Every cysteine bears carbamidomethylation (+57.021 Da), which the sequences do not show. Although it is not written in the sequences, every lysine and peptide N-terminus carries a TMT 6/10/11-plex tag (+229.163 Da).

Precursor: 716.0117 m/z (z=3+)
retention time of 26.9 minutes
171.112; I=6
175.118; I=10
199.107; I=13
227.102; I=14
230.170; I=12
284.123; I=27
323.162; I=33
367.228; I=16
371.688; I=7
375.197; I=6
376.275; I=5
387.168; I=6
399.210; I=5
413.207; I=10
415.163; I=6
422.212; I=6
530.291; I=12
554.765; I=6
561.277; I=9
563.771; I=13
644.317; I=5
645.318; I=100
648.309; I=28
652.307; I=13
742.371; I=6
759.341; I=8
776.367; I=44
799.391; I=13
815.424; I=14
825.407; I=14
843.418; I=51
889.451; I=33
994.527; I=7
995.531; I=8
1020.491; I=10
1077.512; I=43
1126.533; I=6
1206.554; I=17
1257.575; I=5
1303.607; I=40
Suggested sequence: HYDPTPEGMIQSWAER
Certainty: 99%
Elemental formula: C92[13C]4H141N24[15N]O29S
Calculated monoisotopic mass: 2145.0152 Da
Precursor mass error: -0.9 ppm
Matched intensity: 94%
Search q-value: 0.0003
Protein: Dipeptidyl peptidase 3 (CTHT_0009590, G0S0D1)
Location: 690-705
Residues whose order the peaks leave open: A14-E15
Fragment ions: 645.318: b3, 843.418: b5, 776.367: y6, 1077.512: y9, 1303.607: y11, 889.451: y7, 323.162: b3 2+, 648.309: y5, 284.123: int PEG, 1206.554: y10, 367.228: b1, 227.102: int PE, 815.424: a5, 825.407: b5-H2O, 199.107: int PT, 563.771: b8 2+, 652.307: y11 2+, 230.170: cleaved tag, 530.291: b2, 1020.491: y8, 175.118: y1, 413.207: b5-H2O 2+, 561.277: y4, 759.341: y6-NH3, 371.688: b4 2+, 415.163: int PEGM, 742.371: b4, 375.197: y3, 1126.533: b8, 422.212: b5 2+, 171.112: int PT-CO, 387.168: int WAE, 554.765: b8-H2O 2+, 1257.575: b9

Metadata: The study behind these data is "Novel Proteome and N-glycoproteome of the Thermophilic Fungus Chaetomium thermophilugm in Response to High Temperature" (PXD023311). This one is from Thermochaetoides thermophila. Conditions of this sample: strain: CGMCC 3.17990; material: mycelium; medium: CCM medium; time: 3 days growth; temperature: 30, 50 and 55 °C mixed in one TMT set; fraction: 13. The digesting enzyme was trypsin. The fragmentation method was HCD, and the measurements were made on Q Exactive Plus.